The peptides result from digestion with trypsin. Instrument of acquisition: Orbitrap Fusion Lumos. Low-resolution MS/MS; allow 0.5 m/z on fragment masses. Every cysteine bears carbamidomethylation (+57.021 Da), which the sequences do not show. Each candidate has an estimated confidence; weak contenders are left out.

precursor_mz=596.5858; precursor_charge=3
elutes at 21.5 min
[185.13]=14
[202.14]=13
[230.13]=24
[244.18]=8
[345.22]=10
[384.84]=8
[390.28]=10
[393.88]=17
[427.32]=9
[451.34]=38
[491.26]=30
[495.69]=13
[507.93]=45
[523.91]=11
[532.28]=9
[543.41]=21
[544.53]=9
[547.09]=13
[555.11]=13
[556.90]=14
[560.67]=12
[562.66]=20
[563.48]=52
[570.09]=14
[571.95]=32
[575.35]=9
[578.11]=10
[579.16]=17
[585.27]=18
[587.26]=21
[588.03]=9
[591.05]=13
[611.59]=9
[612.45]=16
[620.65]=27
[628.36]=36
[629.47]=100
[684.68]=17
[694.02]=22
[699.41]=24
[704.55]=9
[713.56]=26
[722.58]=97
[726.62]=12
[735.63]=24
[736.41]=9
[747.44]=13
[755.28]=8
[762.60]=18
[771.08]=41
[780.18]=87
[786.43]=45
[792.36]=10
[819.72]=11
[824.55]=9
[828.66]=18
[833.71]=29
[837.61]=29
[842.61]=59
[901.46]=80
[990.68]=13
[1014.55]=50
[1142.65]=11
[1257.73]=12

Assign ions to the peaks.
[(390.28, "y3 +TNR"), (491.26, "y4 +T"), (628.36, "y5 +H"), (699.41, "y6 +A"), (786.43, "y7 +S"), (393.88, "y7^2"), (901.46, "y8 +D"), (451.34, "y8^2"), (1014.55, "y9 +L"), (507.93, "y9^2"), (1142.65, "y10 +Q"), (571.95, "y10^2"), (1257.73, "y11 +D"), (629.47, "y11^2"), (694.02, "y12^2 +E"), (722.58, "y13^2 +G"), (780.18, "y14^2 +D"), (837.61, "y15^2 +D"), (230.13, "b2 +ND"), (345.22, "b3 +D"), (384.84, "y7-18^2"), (713.56, "y13-18^2"), (202.14, "a2")]

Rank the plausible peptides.
NDDGEDQLDSAHTTNR
Match confidence: very strong, 99%

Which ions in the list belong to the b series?
b2 and b3.